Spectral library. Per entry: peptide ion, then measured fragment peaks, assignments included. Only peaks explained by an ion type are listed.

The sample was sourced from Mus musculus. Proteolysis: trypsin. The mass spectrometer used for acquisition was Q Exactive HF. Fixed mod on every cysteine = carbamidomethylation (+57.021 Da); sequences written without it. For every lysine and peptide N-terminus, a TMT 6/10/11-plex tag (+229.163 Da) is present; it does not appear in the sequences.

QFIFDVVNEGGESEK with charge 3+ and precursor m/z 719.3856
102.056 10 E immonium
120.081 23 F immonium
187.072 5 internal EG
216.098 5 internal NE-CO
226.083 7 internal NE-H2O
230.171 48 tag ion
244.093 11 internal NE
263.103 14 internal FD
330.234 5 a1
358.229 22 b1
376.276 43 y1
477.301 5 a2
487.309 4 y2-H2O
505.300 31 b2
590.388 5 a3
592.352 33 y3
618.382 41 b3
721.396 6 y4
765.453 9 b4
778.417 10 y5
835.438 21 y6
880.479 100 b5
964.480 4 y7
979.547 20 b6
Conf.: 99%

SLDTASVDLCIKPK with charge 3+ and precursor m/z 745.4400
230.171 100 tag ion
289.208 6 a1
317.203 14 b1
376.276 23 y1
430.287 9 b2
455.319 6 y2-H2O
473.330 51 y2
545.314 26 b3
608.897 7 y6++
646.364 9 b4
717.400 11 b5
786.422 7 b6-H2O
804.434 11 b6
1018.528 20 b8
Conf.: 99%